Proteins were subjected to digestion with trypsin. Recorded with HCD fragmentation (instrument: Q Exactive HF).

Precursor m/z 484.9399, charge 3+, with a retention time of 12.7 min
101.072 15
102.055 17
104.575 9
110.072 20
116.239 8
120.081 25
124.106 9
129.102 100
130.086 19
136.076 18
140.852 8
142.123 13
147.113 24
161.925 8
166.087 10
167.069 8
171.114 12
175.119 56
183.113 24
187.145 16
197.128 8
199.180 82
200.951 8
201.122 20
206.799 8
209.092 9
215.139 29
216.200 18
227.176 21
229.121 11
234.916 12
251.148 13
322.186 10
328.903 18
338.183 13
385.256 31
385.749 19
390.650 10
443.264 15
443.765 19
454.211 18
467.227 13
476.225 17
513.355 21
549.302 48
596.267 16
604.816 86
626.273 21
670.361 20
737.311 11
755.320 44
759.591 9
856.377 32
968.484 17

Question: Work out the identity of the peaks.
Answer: {"y1": 175.119, "y3": 385.256, "y4": 513.355, "y6(2+)": 385.749, "y7(2+)": 443.264, "y9(2+)": 549.302, "y11(2+)": 670.361, "b2": 227.176, "y10-18(2+)": 604.816, "a2": 199.180, "Imm-E": 102.055}

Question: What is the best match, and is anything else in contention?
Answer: IIEPDDKEKPLR
Probability: 0.99

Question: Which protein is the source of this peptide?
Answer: Uncharacterized protein (H312_01970, A0A059F044), residues 4 to 15.